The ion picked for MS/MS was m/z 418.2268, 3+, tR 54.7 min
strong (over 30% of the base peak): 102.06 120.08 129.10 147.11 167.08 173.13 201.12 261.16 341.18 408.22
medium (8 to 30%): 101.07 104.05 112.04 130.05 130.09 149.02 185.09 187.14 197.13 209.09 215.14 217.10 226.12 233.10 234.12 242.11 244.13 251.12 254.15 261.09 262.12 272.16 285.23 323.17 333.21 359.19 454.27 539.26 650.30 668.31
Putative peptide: TVITGIEMFNK - confident, 99%
Modifications: none
Formula: C56H93N13O17S
Cleavages seen: 6 of 10
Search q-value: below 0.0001
Observed mass: 1251.659 Da
Assignments:
y1	147.11
y2	261.16
y3	408.22
y4	539.26
y5	668.31
b2	201.12
y1-H2O	129.10
y1-NH3	130.09
y2-NH3	244.13
y5-H2O	650.30
b5-H2O	454.27
a2	173.13
IT-CO internal	187.14
IT-H2O internal	197.13
IT internal	215.14
EM-CO internal	233.10
FN-CO internal	234.12
ITG-H2O internal	254.15
EM internal	261.09
FN internal	262.12
ITG internal	272.16
immonium E	102.06
immonium M	104.05
immonium F	120.08

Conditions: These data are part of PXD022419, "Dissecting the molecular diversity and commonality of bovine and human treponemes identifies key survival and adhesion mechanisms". The sample: material: cell pellet. Proteolytic enzyme: trypsin. Acquired on Q Exactive.